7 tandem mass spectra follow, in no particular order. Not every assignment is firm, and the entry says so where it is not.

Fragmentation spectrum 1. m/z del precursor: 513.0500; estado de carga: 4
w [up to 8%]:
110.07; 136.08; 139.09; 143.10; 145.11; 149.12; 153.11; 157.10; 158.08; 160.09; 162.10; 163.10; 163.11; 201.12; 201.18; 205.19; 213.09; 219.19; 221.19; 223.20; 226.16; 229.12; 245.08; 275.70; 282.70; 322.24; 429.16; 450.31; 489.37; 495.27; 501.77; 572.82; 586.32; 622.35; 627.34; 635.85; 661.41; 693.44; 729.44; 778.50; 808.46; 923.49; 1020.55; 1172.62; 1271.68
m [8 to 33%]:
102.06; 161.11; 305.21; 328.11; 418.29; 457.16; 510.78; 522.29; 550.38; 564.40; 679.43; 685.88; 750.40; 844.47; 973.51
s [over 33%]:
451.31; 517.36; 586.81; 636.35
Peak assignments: 451.31 y1 | 226.16 y1++ | 550.38 y2 | 275.70 y2++ | 679.43 y3 | 778.50 y4 | 522.29 b7++ | 1172.62 b8 | 586.81 b8++ | 1271.68 b9 | 636.35 b9++ | 685.88 b10++ | 750.40 b11++ | 661.41 y3-H2O | 627.34 b9-H2O++ | 201.12 int. EV-CO | 229.12 int. EV | 245.08 int. Q(+0.98)D | 102.06 imm. E | 305.21 whole tag
Peptide call: (+304.21)-ARLPGQ(+0.98)DEVVEVK(+304.21)
Posterior probability: 90%
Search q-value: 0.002
Source protein: SET domain-containing protein (PHATRDRAFT_42606, B7FNW8)
Protein's organism: Phaeodactylum tricornutum
Neutral mass: 2048.171 Da

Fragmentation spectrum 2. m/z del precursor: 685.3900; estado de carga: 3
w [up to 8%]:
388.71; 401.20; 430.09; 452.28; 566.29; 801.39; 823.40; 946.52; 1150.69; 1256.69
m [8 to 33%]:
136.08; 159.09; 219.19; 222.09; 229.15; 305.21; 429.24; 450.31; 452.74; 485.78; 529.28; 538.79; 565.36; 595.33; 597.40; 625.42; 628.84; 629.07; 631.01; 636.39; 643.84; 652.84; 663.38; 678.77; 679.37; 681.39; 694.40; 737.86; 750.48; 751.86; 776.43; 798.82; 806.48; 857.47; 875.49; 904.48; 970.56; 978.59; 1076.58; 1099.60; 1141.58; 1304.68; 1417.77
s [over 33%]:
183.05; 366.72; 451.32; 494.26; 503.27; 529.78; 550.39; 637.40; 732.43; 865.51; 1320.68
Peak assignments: 451.32 y1 | 637.40 y2 | 750.48 y3 | 865.51 y4 | 978.59 y5 | 1150.69 y7 | 566.29 b3 | 776.43 b5 | 904.48 b6 | 1076.58 b8 | 1304.68 b10 | 1417.77 b11 | 679.37 precursor-H2O+++ | 401.20 int. TALD | 159.09 imm. W | 305.21 whole tag
Peptide call: (+304.21)-TCGPLQTALDLWK(+304.21)
Posterior probability: 99%
Source protein: Ribulose bisphosphate carboxylase large chain (rbcL, Q9TK52)
Protein's organism: Phaeodactylum tricornutum
Neutral mass: 2053.148 Da

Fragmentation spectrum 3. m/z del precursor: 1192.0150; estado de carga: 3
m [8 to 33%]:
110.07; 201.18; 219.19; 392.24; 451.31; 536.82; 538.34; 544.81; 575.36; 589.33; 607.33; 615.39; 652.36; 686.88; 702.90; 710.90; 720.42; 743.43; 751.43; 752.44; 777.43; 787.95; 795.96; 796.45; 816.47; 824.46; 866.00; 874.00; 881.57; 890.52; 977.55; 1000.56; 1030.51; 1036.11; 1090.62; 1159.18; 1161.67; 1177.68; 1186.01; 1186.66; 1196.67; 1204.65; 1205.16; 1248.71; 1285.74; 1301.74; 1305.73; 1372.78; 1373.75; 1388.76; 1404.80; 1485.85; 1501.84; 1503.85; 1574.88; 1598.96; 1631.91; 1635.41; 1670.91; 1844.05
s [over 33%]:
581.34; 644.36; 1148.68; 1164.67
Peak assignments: 451.31 y1 | 538.34 y2 | 1148.68 y8 | 1301.74 y9 | 1388.76 y10 | 1501.84 y11 | 751.43 y11++ | 1844.05 y15 | 1000.56 y17++ | 1036.11 y18++ | 392.24 b1 | 607.33 b3 | 720.42 b4 | 777.43 b5 | 890.52 b6 | 977.55 b7 | 1090.62 b8 | 1161.67 b9 | 1248.71 b10 | 1305.73 b11 | 1404.80 b12 | 1503.85 b13 | 1574.88 b14 | 1631.91 b15 | 589.33 b3-H2O | 1485.85 b13-H2O | 1205.16 b23-NH3++ | 1186.01 precursor-H2O+++ | 110.07 imm. H
Peptide call: (+304.21)-STNIGISLASGVVAGVASAIISH(+15.99)PADTLLSK(+304.21)
Posterior probability: 20%
Not ruled out: (+304.21)-STNIGISLASGVVAGVASAIISHP(+15.99)ADTLLSK(+304.21) [15%]
The doubt is over which residue is modified.
Neutral mass: 3573.023 Da

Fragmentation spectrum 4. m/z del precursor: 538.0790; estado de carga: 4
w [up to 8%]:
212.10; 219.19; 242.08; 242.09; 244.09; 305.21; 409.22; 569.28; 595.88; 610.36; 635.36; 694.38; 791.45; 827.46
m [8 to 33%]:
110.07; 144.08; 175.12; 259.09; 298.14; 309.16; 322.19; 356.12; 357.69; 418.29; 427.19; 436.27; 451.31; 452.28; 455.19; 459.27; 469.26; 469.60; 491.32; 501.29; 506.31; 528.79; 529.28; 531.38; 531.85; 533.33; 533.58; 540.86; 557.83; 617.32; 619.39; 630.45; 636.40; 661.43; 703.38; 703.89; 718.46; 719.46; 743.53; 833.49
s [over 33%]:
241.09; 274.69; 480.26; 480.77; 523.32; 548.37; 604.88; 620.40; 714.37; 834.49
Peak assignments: 175.12 y1 | 409.22 y3 | 480.26 y4 | 617.32 y5 | 309.16 y5++ | 714.37 y6 | 357.69 y6++ | 827.46 y7 | 703.38 y12++ | 469.26 y12+++ | 418.29 b1 | 531.38 b2 | 630.45 b3 | 743.53 b4 | 491.32 b6++ | 540.86 b7++ | 604.88 b8++ | 661.43 b9++ | 694.38 y12-H2O++ | 531.85 b7-H2O++ | 595.88 b8-H2O++ | 533.33 precursor-H2O++++ | 533.58 precursor-NH3++++ | 110.07 imm. H | 469.60 y12+++ M+1
Peptide call: (+304.21)-LIVLHTVQLLPHAAYR at M+1
Posterior probability: 99%
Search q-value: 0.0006
Source protein: subtilisin (PTTT1_LOCUS53705, A0A8J9TFG4)
Protein's organism: Phaeodactylum tricornutum
Neutral mass: 2148.287 Da (M+1 peak)

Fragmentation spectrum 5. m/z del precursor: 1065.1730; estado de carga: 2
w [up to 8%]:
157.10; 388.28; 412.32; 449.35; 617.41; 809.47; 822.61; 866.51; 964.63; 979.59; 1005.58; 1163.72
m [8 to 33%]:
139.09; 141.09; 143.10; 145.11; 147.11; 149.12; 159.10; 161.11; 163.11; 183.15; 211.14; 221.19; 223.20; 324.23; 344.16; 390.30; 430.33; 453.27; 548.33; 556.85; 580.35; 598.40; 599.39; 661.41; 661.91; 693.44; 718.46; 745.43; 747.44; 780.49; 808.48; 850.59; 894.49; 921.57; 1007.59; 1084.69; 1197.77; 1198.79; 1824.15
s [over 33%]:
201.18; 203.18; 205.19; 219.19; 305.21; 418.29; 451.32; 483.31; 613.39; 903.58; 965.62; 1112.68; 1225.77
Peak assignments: 451.32 y1 | 580.35 y2 | 693.44 y3 | 903.58 y5 | 1163.72 y7 | 418.29 b1 | 850.59 b2 | 965.62 b3 | 1112.68 b4 | 1225.77 b5 | 613.39 b5++ | 661.91 b6++ | 390.30 a1 | 1084.69 a4 | 1197.77 a5 | 324.23 int. LPL | 808.48 int. K(+304.21)DFL | 305.21 whole tag
Peptide call: (+304.21)-LK(+304.21)DFLPLLEK(+304.21) at M+1
Posterior probability: 99%
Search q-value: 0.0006
Source protein: Serine hydroxymethyltransferase (PTTT1_LOCUS44092, A0A8J9TKJ8)
Protein's organism: Phaeodactylum tricornutum
Neutral mass: 2128.331 Da (M+1 peak)

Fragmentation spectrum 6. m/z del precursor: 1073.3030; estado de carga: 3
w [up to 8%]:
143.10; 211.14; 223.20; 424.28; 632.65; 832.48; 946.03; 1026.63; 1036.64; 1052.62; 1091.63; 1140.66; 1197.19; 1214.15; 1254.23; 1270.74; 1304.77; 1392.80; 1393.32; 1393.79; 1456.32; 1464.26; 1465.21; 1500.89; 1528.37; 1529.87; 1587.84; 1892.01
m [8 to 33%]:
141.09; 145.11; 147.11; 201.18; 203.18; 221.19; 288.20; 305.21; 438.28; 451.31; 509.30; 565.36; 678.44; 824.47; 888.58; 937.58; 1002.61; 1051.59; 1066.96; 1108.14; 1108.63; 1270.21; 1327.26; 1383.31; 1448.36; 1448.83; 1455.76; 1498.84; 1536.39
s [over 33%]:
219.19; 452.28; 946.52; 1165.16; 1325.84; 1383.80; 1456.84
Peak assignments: 451.31 y1 | 565.36 y2 | 678.44 y3 | 888.58 y5 | 1002.61 y6 | 1325.84 y9 | 1140.66 y17++ | 1197.19 y18++ | 1383.31 y22++ | 452.28 b1 | 509.30 b2 | 824.47 b5 | 937.58 b6 | 1036.64 b7 | 832.48 b12++ | 1892.01 b14 | 946.52 b14++ | 1051.59 b16++ | 1108.14 b17++ | 1165.16 b18++ | 1270.21 b20++ | 1383.80 b22++ | 424.28 a1 | 1066.96 precursor-H2O+++ | 211.14 int. PI
Peptide call: (+304.21)-FGTTLLVENVERIDPILNPILNK(+304.21) at M+1
Posterior probability: 99%
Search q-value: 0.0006
Source protein: Dynein heavy chain, cytoplasmic (DHC1, B7GDZ2)
Protein's organism: Phaeodactylum tricornutum
Neutral mass: 3216.887 Da (M+1 peak)

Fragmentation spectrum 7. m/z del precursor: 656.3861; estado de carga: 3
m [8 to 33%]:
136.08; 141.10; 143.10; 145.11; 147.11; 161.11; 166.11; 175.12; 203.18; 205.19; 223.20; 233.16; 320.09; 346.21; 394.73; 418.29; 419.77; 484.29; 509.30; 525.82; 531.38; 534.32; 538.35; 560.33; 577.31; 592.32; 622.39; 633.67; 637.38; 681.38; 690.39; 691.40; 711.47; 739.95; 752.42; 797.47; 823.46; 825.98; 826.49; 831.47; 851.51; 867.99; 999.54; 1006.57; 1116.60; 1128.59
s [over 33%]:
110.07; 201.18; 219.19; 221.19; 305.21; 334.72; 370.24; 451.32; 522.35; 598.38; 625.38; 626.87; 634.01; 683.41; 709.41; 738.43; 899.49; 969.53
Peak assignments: 451.32 y1 | 538.35 y2 | 625.38 y3 | 999.54 y6 | 1128.59 y7 | 418.29 b1 | 531.38 b2 | 334.72 b3++ | 370.24 b4++ | 419.77 b5++ | 484.29 b6++ | 525.82 b7-H2O++ | 110.07 imm. H | 305.21 whole tag
Peptide call: (+304.21)-LLHAVETC(+57.02)LSSK(+304.21) at M+1
Posterior probability: 99%
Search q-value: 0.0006
Source protein: T-complex protein 1 subunit delta (PTTT1_LOCUS32567, A0A8J9TGA2)
Protein's organism: Phaeodactylum tricornutum
Neutral mass: 1966.136 Da (M+1 peak)

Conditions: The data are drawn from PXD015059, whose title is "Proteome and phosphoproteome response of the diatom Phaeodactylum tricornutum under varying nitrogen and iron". This sample is of Phaeodactylum tricornutum origin. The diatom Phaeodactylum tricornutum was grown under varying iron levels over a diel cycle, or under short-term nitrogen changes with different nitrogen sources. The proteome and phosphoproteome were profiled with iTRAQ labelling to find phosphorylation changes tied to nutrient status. The peptides result from digestion with trypsin. Acquisition instrument: LTQ Orbitrap Velos.